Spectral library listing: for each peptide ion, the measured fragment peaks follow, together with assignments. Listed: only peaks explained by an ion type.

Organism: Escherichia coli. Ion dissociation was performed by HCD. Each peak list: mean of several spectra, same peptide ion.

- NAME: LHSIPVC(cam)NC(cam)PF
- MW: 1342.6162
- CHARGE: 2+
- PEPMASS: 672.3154
MZ                        Relative intensity [%]    assignment
110.072                   6                         imm(H)
120.081                   17                        imm(F)
133.043                   14                        imm(C(cam))
251.150                   22                        b2
263.139                   100                       y2
320.172                   18                        b3-H2O
338.182                   16                        b3
357.158                   6                         int(PVC(cam))
423.170                   10                        y3
433.256                   18                        b4-H2O
435.112                   8                         int(C(cam)NC(cam))
451.267                   11                        b4
471.201                   7                         int(PVC(cam)N)
647.388                   8                         b6
1081.490                  7                         b9
Probability correct: 99%

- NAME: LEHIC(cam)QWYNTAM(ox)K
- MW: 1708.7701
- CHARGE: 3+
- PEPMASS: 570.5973
MZ                        Relative intensity [%]    assignment
101.072                   19                        imm(Q)
102.055                   12                        imm(E)
110.072                   34                        imm(H)
129.102                   59                        y1-H2O
130.086                   21                        y1-NH3
136.076                   100                       imm(Y)
147.113                   33                        y1
159.092                   95                        imm(W)
215.139                   16                        a2
294.148                   17                        y2
365.184                   14                        y3
380.192                   29                        b3
402.235                   11                        y4-CH4SO
466.231                   19                        y4
493.276                   14                        b4
516.279                   31                        y5-CH4SO
580.277                   48                        y5
653.305                   16                        b5
679.343                   25                        y6-CH4SO
743.335                   38                        y6
781.368                   45                        b6
967.444                   17                        b7
Probability correct: 99%